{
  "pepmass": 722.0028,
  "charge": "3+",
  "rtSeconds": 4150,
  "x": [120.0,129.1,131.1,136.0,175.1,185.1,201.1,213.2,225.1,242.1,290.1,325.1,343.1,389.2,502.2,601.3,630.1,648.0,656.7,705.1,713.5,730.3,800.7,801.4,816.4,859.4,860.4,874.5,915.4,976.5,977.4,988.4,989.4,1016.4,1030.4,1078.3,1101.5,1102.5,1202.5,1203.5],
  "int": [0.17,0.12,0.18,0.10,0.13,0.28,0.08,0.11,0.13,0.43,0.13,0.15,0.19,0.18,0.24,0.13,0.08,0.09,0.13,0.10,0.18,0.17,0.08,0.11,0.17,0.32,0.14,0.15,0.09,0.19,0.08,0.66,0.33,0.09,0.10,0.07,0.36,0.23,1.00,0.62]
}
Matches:
- LVGFFYEDDYVGEKPDDR (very high)
Formula: C99H138N22O33
Precursor error: +3.2 ppm
Explained intensity: 31%
From protein: Uncharacterized protein (A0A913YK66)
Position in protein: 101-118
Fragment annotation: 120.0 -> imm F, 136.0 -> imm Y, 175.1 -> y1, 185.1 -> a2, 213.2 -> b2, 242.1 -> a3, 290.1 -> y2, 389.2 -> a4, 502.2 -> y4, 630.1 -> y5, 800.7 -> y13²⁺, 816.4 -> y7, 874.5 -> y14²⁺, 915.4 -> y8, 976.5 -> y16²⁺, 1078.3 -> y9

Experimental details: The sample under study is from Exaiptasia diaphana. Conditions of this sample: material: host tissue fraction (symbionts removed). Protease: trypsin. The spectra come from Orbitrap Fusion Lumos, and fragmentation was by HCD. The fragment scans are low resolution (about ±0.5 m/z).